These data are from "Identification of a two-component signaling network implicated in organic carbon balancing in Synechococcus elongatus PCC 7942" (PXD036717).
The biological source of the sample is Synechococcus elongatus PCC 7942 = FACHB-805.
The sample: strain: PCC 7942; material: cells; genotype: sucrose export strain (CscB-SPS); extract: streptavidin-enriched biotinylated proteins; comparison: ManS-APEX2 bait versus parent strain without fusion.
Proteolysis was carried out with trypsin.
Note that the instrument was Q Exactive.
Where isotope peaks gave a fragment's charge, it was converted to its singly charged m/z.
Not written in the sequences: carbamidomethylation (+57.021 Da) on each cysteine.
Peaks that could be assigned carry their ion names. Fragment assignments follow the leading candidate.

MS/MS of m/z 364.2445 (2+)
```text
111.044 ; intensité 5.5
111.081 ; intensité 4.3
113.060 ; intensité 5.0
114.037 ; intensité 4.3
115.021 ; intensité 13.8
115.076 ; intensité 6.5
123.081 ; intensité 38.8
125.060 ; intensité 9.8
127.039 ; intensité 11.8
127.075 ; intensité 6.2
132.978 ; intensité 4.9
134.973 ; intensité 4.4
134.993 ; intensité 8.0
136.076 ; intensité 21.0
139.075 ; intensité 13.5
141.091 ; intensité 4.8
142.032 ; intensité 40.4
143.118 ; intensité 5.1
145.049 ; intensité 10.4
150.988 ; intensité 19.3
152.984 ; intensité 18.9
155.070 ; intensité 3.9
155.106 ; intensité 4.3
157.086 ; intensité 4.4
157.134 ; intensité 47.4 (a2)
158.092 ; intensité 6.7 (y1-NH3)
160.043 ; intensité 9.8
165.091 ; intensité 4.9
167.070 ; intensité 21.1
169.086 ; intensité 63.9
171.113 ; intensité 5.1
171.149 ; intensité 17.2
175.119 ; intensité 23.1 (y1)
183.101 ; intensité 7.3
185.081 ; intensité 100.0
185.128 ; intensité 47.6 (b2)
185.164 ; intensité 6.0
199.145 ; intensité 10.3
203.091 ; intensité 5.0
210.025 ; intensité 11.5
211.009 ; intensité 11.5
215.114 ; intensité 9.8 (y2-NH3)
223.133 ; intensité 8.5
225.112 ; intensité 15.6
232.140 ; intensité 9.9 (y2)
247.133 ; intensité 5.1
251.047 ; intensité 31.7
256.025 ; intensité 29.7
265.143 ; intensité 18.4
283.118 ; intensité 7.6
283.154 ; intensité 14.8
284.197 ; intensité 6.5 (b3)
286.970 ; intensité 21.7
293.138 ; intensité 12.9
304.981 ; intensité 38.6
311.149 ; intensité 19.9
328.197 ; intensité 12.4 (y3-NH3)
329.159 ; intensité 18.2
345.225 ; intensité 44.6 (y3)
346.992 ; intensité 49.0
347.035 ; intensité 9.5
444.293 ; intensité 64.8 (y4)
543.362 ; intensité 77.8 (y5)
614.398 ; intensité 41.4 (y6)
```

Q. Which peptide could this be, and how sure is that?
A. {"LAVVIGR": "99%"}

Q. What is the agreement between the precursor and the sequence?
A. The m/z should be 364.2449 in theory, so the error is -1.0 ppm.

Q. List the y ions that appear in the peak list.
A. y1, y2, y3, y4, y5 and y6.

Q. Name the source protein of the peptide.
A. 6,7-dimethyl-8-ribityllumazine synthase (ribH, Q31KZ5), residues 16 to 22.

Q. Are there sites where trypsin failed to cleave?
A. Zero.